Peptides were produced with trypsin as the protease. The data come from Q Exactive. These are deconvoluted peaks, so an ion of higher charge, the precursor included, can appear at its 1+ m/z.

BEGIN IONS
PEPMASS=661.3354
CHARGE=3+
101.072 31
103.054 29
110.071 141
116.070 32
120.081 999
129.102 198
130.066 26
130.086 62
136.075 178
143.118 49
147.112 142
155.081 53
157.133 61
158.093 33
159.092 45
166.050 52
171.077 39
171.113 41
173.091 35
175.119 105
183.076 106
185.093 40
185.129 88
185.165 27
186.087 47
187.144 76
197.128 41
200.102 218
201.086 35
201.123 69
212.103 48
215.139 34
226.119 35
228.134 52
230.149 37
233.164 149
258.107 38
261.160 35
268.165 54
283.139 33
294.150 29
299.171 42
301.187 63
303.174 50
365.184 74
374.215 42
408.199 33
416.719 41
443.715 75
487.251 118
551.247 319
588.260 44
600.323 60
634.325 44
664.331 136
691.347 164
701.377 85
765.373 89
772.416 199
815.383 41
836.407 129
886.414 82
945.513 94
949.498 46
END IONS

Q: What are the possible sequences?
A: AQSTEALNAFIATIGEAM[+15.9949]K
ID confidence: almost certain

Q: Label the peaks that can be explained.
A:
y1 147.112
y2 294.150
y3 365.184
y5 551.247
y6 664.331
y7 765.373
y8 836.407
y9 949.498
b2 200.102
b6 588.260
b8 815.383
y1-H2O 129.102
y1-NH3 130.086
y2-CH4SO 230.149
y3-CH4SO 301.187
y5-CH4SO 487.251
y7-CH4SO 701.377
y8-CH4SO 772.416
b2-NH3 183.076
IG-CO internal 143.118
AT-H2O internal 155.081
AL-CO internal 157.133
NA-CO internal 158.093
IG internal 171.113
AT internal 173.091
AL internal 185.129
NA internal 186.087
TI-CO internal 187.144
TI-H2O internal 197.128
EA internal 201.086
TI internal 215.139
LN internal 228.134
FI-CO internal 233.164
GEA internal 258.107
FI internal 261.160
ALN internal 299.171
immonium Q 101.072
immonium F 120.081

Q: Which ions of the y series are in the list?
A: y1, y2, y3, y5, y6, y7, y8 and y9.

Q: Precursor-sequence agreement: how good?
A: Calculation gives m/z 661.3348, hence an error of +0.9 ppm.